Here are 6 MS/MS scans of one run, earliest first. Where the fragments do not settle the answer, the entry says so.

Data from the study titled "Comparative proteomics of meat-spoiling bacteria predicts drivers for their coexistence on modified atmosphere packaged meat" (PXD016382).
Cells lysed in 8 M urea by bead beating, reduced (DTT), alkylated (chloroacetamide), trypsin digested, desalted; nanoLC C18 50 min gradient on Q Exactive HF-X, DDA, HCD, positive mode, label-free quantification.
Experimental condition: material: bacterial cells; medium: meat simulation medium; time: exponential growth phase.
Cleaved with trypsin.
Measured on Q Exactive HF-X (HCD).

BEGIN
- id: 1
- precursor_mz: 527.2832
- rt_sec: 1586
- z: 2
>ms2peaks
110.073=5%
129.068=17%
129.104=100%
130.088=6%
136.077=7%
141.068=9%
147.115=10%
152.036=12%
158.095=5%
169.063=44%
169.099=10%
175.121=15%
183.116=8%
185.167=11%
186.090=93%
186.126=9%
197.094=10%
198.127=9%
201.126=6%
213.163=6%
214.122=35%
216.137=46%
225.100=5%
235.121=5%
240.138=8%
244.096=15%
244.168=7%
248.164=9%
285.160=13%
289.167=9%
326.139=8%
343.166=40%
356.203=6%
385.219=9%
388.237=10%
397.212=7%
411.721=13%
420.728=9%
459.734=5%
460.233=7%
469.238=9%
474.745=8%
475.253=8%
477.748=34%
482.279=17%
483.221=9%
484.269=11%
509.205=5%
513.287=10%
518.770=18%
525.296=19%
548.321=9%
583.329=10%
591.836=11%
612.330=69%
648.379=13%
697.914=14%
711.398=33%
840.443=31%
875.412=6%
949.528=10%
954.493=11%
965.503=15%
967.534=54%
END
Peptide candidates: {"VNEVSHVNR": "confident"}
Error: +14.7 ppm; Termini: one end was not made by the enzyme
Marked peaks:
ion	m/z
imm H	110.073
y1-NH3	158.095
y1	175.121
a2	186.126
b2-NH3	197.094
b2	214.122
y2	289.167
b3-NH3	326.139
b3	343.166
y6^2	356.203
y3	388.237
y7-H2O^2	411.721
y7^2	420.728
y8-NH3^2	469.238
y8^2	477.748
precursor-NH3^2	518.770
y4	525.296
y5	612.330
y6	711.398
y7	840.443
y8	954.493

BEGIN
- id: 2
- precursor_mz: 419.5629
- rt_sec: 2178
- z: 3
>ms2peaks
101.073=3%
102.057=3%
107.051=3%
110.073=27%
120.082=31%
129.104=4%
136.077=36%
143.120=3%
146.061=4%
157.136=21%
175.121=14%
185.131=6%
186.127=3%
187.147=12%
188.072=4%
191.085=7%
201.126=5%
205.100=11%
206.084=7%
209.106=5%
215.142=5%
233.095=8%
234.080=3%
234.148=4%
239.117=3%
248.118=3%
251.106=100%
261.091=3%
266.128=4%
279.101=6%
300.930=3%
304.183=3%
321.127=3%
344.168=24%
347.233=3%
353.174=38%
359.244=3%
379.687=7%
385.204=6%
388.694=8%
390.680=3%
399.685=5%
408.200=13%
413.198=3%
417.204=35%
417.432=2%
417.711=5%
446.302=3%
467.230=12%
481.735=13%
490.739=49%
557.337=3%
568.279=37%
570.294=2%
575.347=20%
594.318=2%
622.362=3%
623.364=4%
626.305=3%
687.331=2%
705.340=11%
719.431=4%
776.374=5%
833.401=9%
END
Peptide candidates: none found

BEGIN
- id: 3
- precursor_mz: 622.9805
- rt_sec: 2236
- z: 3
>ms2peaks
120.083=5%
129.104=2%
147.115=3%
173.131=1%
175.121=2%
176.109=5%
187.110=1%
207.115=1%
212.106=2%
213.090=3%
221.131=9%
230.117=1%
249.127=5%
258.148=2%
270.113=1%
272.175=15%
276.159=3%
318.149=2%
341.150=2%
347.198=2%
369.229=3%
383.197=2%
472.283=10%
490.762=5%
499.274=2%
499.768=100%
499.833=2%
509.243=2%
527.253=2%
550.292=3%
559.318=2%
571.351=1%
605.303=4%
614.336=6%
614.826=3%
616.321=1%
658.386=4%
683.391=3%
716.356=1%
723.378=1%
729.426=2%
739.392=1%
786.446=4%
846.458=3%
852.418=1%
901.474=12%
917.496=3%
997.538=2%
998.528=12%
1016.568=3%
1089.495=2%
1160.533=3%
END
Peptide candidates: {"FSTVAGESGSADTLRDPR picked at isotope +1": "possible"}
Marked peaks:
ion	m/z
imm F	120.083
y1	175.121
a2	207.115
y2	272.175
b3-H2O	318.149
y14^2	716.356

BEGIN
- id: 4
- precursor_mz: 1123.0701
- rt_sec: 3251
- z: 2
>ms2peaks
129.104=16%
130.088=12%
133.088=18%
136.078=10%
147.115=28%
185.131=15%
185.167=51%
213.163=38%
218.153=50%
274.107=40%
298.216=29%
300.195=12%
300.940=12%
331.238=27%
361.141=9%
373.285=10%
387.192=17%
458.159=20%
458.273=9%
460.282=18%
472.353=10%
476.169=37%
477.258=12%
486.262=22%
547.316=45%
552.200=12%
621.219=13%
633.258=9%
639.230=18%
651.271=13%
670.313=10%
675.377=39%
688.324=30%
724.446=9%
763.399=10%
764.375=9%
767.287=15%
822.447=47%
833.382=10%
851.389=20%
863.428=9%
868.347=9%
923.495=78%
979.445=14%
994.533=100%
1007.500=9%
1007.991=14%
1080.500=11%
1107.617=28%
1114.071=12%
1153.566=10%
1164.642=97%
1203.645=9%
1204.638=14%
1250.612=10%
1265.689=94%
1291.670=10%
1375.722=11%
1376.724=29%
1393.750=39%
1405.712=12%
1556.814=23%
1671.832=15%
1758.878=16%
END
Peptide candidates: {"LVSGESDYQTGLATFQSEIAK picked at isotope +1": "confident"}
Taxon: Carnobacterium divergens
Marked peaks:
ion	m/z
y1-H2O	129.104
y1-NH3	130.088
imm Y	136.078
y1	147.115
int(LA)	185.131
a2	185.167
b2	213.163
y2	218.153
int(SGE)	274.107
b3	300.195
y3	331.238
int(SGES)	361.141
y4	460.282
b5	486.262
y5	547.316
b7-H2O	670.313
y6	675.377
b7	688.324
y7	822.447
b8-H2O	833.382
b8	851.389
y8	923.495
b9	979.445
y9	994.533
b10	1080.500
y10	1107.617
y11	1164.642
b12	1250.612
y12	1265.689
y13-NH3	1376.724
y13	1393.750
y14	1556.814
y15	1671.832
y16	1758.878

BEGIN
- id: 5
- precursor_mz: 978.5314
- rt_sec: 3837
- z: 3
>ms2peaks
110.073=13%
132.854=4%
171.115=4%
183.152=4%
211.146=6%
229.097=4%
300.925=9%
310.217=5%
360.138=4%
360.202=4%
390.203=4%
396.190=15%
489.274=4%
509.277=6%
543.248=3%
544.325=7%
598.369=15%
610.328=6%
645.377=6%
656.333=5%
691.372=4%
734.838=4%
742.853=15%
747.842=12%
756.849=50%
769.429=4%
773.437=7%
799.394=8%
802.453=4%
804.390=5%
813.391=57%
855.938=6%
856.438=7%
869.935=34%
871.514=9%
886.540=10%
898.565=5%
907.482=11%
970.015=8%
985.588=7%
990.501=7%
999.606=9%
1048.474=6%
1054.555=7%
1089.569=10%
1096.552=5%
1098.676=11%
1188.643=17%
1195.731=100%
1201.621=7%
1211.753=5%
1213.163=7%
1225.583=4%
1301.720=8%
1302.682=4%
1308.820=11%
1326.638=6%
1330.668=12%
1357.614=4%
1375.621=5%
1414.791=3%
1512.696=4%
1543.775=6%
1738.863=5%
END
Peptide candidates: {"IN(-nh3)GQIGEDHTPETHLIPLVLQTALGQR": "possible", "INGQ(-nh3)IGEDHTPETHLIPLVLQTALGQR": "unlikely"}
Positional isomers that this scan does not fully resolve.
Marked peaks, assuming the first:
ion	m/z
imm H	110.073
int(IG)	171.115
int(IP-CO)	183.152
int(IP)	211.146
int(PLV)	310.217
y3	360.202
b4	396.190
b5	509.277
y5	544.325
y11^2	598.369
y6	645.377
b14-H2O^2	747.842
b14^2	756.849
y7	773.437
b15-H2O^2	804.390
b15^2	813.391
b16^2	869.935
y9	985.588
b10	1048.474
y10	1098.676
y11	1195.731
y22^2	1213.163
y12	1308.820
b13-H2O	1357.614
b13	1375.621
b14	1512.696
b16	1738.863

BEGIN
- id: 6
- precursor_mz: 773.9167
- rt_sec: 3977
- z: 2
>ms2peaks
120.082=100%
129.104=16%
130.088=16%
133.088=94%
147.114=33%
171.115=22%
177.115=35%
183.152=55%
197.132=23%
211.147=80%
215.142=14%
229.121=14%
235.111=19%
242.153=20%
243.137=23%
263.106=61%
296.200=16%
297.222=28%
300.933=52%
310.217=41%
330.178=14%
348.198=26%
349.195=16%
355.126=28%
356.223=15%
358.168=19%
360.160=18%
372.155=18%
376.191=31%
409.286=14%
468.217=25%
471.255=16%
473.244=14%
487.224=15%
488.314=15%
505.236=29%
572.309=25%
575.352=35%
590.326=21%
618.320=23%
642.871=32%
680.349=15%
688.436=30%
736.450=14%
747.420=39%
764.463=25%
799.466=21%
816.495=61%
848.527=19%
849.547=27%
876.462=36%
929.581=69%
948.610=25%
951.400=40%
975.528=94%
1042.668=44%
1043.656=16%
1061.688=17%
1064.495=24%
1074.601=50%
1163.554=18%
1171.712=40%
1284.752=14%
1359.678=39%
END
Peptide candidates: {"FDPLVVEGLVEAMK": "probable"}
Error: +4.9 ppm; Termini: one end was not made by the enzyme
Marked peaks:
ion	m/z
imm F	120.082
y1-H2O	129.104
y1-NH3	130.088
y1	147.114
a2	235.111
b2	263.106
int(PLV)	310.217
y3	349.195
b3	360.160
int(PLVV)	409.286
b4	473.244
b5	572.309
y12^2	642.871
y7	747.420
y8	876.462
y9	975.528
y10	1074.601
y12	1284.752